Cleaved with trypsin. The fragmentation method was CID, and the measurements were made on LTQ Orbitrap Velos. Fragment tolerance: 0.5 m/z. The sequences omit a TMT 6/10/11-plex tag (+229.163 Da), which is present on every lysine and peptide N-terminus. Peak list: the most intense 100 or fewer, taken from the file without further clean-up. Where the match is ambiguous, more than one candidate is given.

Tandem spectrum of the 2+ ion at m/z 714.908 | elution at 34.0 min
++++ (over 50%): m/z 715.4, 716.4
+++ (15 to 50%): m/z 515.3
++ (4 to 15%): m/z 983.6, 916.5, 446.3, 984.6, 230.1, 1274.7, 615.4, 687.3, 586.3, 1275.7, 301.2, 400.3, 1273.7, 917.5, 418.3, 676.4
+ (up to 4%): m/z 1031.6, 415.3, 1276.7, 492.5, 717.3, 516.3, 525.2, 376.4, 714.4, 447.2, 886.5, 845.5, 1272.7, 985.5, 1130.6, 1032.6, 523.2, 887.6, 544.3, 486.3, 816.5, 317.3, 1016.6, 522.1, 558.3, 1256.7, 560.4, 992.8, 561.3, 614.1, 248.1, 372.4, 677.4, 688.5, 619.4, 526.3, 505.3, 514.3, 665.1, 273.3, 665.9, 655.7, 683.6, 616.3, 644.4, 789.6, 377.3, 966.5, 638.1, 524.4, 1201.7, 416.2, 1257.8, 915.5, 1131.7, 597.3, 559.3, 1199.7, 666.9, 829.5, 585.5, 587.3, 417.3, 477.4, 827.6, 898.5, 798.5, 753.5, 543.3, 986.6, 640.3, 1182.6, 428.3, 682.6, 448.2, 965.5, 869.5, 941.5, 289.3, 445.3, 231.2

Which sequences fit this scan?
SEPPLGNEK
Reliability: 99%

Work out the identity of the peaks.
| m/z | ion |
|---|---|
| 289.3 | a_1 |
| 317.3 | b_1 |
| 376.4 | y_1 |
| 377.3 | y_1 isotope |
| 418.3 | a_2 |
| 428.3 | b_2-H2O |
| 446.3 | b_2 |
| 447.2 | b_2 isotope |
| 492.5 | y_7 2+ |
| 505.3 | y_2 |
| 515.3 | a_3 |
| 525.2 | b_3-H2O |
| 526.3 | b_3-H2O isotope |
| 543.3 | b_3 |
| 619.4 | y_3 |
| 640.3 | b_4 |
| 676.4 | y_4 |
| 677.4 | y_4 isotope |
| 753.5 | b_5 |
| 789.6 | y_5 |
| 869.5 | y_6-NH3 |
| 886.5 | y_6 |
| 887.6 | y_6 isotope |
| 965.5 | y_7-H2O |
| 966.5 | y_7-NH3 |
| 983.6 | y_7 |
| 984.6 | y_7 isotope |